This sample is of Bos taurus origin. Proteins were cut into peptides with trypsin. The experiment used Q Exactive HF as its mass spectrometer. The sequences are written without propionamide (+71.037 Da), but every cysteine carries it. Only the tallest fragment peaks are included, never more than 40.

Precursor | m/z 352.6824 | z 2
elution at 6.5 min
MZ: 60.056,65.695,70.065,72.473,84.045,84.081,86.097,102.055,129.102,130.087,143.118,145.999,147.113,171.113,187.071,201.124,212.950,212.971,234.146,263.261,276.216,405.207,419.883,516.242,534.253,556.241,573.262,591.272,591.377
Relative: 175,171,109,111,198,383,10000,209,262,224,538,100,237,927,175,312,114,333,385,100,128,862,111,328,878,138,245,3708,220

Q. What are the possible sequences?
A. LGEGNSK 0.99

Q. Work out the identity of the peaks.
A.
immonium L/I	86.097
y6	591.272
b2	171.113
y5	534.253
y4	405.207
a2	143.118
y2	234.146
immonium K-NH3	84.081
y5-H2O	516.242
y1-H2O	129.102
y6-H2O	573.262
y1	147.113
y1-NH3	130.087
immonium E	102.055
immonium E-H2O	84.045
int GE	187.071

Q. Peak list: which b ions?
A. b2.

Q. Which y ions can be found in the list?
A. y1, y2, y4, y5 and y6.

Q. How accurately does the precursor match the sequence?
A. That is an error of +0.3 ppm, since the calculated m/z is 352.6823.